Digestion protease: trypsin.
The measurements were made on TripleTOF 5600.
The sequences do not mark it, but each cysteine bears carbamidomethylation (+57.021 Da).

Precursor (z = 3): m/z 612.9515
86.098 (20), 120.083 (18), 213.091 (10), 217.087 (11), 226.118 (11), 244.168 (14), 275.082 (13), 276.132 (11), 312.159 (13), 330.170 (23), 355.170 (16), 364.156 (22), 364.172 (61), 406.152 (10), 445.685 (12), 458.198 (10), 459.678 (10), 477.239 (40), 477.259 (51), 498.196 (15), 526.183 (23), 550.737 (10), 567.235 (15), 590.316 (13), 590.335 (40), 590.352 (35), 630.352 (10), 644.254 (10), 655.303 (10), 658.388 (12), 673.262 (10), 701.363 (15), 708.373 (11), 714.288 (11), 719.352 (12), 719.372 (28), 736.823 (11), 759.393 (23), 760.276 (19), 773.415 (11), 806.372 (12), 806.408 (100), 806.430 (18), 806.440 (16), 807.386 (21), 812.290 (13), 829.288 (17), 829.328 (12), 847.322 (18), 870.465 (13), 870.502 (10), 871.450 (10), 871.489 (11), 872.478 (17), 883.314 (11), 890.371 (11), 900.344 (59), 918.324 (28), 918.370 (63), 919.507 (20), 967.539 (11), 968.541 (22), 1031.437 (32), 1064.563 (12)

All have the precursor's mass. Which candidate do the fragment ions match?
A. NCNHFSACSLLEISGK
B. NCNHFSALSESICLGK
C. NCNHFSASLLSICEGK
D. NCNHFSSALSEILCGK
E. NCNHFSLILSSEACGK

Option D.

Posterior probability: 0.99
Ion assignments:
mz,ion
86.10,Imm-L/I
120.08,Imm-F
275.08,b(2)
312.16,int(LSE-H2O)
330.17,int(LSE)
364.17,y(3)
459.68,b(8)++
477.26,y(4)
526.18,b(4)
550.74,b(10)-H2O++
590.34,y(5)
673.26,b(5)
701.36,y(6)-H2O
719.37,y(6)
760.28,b(6)
806.41,y(7)
829.29,b(7)-H2O
847.32,b(7)
900.34,b(8)-H2O
918.37,b(8)
919.51,y(8)
1031.44,b(9)